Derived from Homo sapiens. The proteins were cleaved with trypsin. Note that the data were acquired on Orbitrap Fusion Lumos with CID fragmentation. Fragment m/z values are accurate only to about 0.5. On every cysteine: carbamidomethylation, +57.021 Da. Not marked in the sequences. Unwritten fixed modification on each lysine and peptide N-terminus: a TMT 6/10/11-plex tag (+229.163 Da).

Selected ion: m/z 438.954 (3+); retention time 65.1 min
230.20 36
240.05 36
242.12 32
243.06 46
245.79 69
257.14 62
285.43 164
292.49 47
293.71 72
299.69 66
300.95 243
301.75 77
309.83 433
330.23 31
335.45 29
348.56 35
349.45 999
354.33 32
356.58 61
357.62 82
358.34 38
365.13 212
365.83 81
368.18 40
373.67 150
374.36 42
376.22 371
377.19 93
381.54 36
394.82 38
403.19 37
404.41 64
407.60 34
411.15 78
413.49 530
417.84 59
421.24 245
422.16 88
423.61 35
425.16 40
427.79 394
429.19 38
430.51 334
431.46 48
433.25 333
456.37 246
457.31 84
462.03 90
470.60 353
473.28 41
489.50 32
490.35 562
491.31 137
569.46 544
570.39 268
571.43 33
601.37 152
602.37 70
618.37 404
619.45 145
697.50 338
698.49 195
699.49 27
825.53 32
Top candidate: LLIQQNK
Probability: 50%
Next best: LLLQQNK (50%)
The I/L forms fit the peaks equally well.
Measured neutral mass: 1313.840 Da
Marked peaks, taking the likeliest candidate:
y1+ +K	376.22
y2+ +N	490.35
y3+ +Q	618.37
y3++	309.83
y4++ +Q	373.67
y5++ +I	430.51
b2+ +LL	456.37
b3+ +I	569.46
b3++	285.43
b4+ +Q	697.50
b4++	349.45
b5+ +Q	825.53
b5++	413.49
b6++ +N	470.60
y1-H2O+	358.34
y2-NH3+	473.28
y3-NH3+	601.37
precursor-H2O+++	433.25
y1+ 13C	377.19
b2+ 13C	457.31
y2+ 13C	491.31
b3+ 13C	570.39
y3-NH3+ 13C	602.37
y3+ 13C	619.45
b4+ 13C	698.49